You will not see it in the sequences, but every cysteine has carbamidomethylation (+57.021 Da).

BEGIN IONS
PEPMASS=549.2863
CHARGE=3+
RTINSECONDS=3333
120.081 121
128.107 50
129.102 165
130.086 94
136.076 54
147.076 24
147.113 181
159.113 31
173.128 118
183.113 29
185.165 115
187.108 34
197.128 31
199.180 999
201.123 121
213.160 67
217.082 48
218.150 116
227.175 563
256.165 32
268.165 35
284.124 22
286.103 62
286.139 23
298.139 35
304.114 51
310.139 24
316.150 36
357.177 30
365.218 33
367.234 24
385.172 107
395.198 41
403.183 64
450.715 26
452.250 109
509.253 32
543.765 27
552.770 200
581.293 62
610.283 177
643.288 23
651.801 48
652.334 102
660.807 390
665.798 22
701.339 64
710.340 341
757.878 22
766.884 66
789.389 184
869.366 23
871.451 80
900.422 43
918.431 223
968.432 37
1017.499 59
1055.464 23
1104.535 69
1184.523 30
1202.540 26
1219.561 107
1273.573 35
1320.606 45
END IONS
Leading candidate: ILVTDSVEHAESFAK
Confidence: firm, 99%
Could also be: n/a
Elemental formula: C73H116N18O25; Bond coverage: 14 of 14; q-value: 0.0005; Protein's organism: Porites lobata; Precursor neutral mass: 1644.837 Da; Cleavage: one end was not made by the enzyme; Stretches of unproven order: none
Annotation: y1 at 147.113, y2 at 218.150, y3 at 365.218, y3²⁺ at 183.113, y4 at 452.250, y5 at 581.293, y6 at 652.334, y7 at 789.389, y7²⁺ at 395.198, y8 at 918.431, y9 at 1017.499, y9²⁺ at 509.253, y10 at 1104.535, y10²⁺ at 552.770, y11 at 1219.561, y11²⁺ at 610.283, y12 at 1320.606, y12²⁺ at 660.807, y13²⁺ at 710.340, y14²⁺ at 766.884, b2 at 227.175, y1-H2O at 129.102, y1-NH3 at 130.086, y2-NH3 at 201.123, y8-H2O at 900.422, y8-H2O²⁺ at 450.715, y10-H2O²⁺ at 543.765, y11-NH3 at 1202.540, y12-H2O²⁺ at 651.801, y13-H2O²⁺ at 701.339, y14-H2O²⁺ at 757.878, a2 at 199.180, int. SV-CO at 159.113, int. LV-CO at 185.165, int. SV at 187.108, int. LV at 213.160, int. TD at 217.082, int. TDS-H2O at 286.103, int. VTD-H2O at 298.139, int. TDS at 304.114, int. VTD at 316.150, int. VTDS at 403.183, immonium F at 120.081

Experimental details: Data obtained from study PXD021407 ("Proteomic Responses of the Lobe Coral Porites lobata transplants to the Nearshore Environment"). The sample originates from Porites lobata. Protease: trypsin. MS instrument: Q Exactive | fragmentation: HCD.